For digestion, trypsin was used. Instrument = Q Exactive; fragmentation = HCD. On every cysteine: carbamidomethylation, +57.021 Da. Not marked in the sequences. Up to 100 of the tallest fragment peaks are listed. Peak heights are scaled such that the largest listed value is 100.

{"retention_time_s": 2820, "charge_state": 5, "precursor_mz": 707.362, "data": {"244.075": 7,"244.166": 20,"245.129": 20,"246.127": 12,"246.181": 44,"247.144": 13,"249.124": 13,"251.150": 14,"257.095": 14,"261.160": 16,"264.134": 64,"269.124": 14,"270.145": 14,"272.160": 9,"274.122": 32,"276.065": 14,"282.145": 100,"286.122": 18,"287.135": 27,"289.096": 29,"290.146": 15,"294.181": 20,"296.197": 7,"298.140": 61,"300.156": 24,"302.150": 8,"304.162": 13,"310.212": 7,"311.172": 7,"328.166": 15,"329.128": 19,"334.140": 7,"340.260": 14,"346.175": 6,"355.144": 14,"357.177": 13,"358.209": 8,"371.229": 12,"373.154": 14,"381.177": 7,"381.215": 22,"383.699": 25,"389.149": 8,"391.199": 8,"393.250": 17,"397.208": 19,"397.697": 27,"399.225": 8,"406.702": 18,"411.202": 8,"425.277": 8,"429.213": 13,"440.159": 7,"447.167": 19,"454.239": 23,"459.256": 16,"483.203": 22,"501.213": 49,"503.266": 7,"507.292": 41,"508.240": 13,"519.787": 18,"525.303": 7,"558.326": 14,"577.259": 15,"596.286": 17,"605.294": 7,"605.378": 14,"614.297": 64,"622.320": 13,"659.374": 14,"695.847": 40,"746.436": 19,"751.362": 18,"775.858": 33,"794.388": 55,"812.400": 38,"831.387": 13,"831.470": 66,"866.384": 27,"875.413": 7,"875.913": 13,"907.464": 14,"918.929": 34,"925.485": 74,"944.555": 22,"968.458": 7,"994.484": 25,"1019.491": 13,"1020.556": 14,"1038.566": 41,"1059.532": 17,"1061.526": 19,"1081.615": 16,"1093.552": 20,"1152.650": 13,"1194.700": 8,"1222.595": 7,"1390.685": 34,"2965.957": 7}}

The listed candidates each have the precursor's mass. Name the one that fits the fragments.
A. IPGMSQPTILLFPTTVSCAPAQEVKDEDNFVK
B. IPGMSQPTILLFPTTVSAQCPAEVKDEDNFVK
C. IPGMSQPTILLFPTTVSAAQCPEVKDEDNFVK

B: IPGMSQPTILLFPTTVSAQCPAEVKDEDNFVK.

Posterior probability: 99%
Assignments:
  246.181 y_2
  269.124 internal SAQ-H2O
  282.145 internal PTT-H2O
  286.122 internal PGM
  287.135 internal SAQ
  298.140 internal PAE
  300.156 internal PTT
  328.166 internal FPT-H2O
  329.128 internal CPA
  340.260 internal ILL
  346.175 internal FPT
  373.154 internal PGMS
  393.250 y_3
  397.208 internal PAEV
  399.225 internal PTTV
  425.277 internal PTIL
  447.167 internal SAQC
  501.213 internal PGMSQ
  507.292 y_4
  525.303 internal PAEVK
  596.286 b_6-H2O
  605.294 y_5-NH3
  614.297 b_6
  622.320 y_5
  695.847 y_12++
  751.362 y_6
  775.858 y_13++
  794.388 b_8-H2O
  812.400 b_8
  866.384 y_7
  875.413 y_15++
  875.913 y_15++ M+1
  907.464 b_9-H2O
  918.929 y_16++
  925.485 b_9
  968.458 y_17++
  994.484 y_8
  1020.556 b_10-H2O
  1038.566 b_10
  1093.552 y_9
  1222.595 y_10
  1390.685 y_12